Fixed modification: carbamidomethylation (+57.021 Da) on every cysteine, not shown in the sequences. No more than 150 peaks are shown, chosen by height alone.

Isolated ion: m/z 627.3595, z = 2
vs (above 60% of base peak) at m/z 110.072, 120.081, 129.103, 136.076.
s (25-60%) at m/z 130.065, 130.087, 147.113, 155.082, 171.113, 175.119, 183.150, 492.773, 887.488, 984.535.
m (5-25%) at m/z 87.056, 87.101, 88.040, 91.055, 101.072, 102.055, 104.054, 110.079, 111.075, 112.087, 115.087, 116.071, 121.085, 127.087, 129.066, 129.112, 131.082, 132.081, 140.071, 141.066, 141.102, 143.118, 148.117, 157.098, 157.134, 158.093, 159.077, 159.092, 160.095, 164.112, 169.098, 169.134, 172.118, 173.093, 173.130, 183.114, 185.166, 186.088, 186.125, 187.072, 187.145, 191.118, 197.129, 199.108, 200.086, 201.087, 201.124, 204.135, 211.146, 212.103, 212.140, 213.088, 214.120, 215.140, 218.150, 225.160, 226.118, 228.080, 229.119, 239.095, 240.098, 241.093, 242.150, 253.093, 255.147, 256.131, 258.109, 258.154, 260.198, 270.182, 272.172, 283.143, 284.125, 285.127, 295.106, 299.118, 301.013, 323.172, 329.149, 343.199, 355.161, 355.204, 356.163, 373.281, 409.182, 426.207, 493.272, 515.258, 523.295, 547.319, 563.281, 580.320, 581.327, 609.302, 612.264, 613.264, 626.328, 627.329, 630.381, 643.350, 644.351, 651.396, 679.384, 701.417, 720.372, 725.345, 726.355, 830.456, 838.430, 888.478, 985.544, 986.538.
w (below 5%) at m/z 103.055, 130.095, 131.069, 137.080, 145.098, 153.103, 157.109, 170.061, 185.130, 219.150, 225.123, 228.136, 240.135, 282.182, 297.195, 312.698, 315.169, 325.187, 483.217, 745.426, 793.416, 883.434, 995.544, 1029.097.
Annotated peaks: 147.113: y1 +K, 260.198: y2 +L, 373.281: y3 +L, 630.381: y6 +GAE, 701.417: y7 +A, 830.456: y8 +E, 887.488: y9 +G, 984.535: y10 +P, 492.773: y10^2, 171.113: b2 +IG, 270.182: b3 +V, 129.103: y1-H2O, 130.087: y1-NH3, 153.103: b2-H2O, 143.118: a2, 102.055: imm. E, 148.117: y1+i, 172.118: b2+i, 493.272: y10^2+i, 985.544: y10+i
Candidate: IGVPGEAGAELLK [confident, 99%]
PTMs: none
Precursor error: +1.4 ppm
Bonds covered: 9 of 12
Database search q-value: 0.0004
Source protein: RNA polymerase sigma factor SigA (rpoD, A0A0K2G9K6)
Protein positions: 285-297
Residues the ladder does not order: I1-G2, G8-E10

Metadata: organism=Nitrospira moscoviensis. Sample conditions: strain: M-1; genome: NZ_CP011801.1; material: cells; medium: NOB mineral salts medium with nitrite; setting: membrane bioreactor, steady state; extract: membrane protein fraction (DDM solubilised). Proteins were subjected to digestion with trypsin. These spectra were measured on Q Exactive.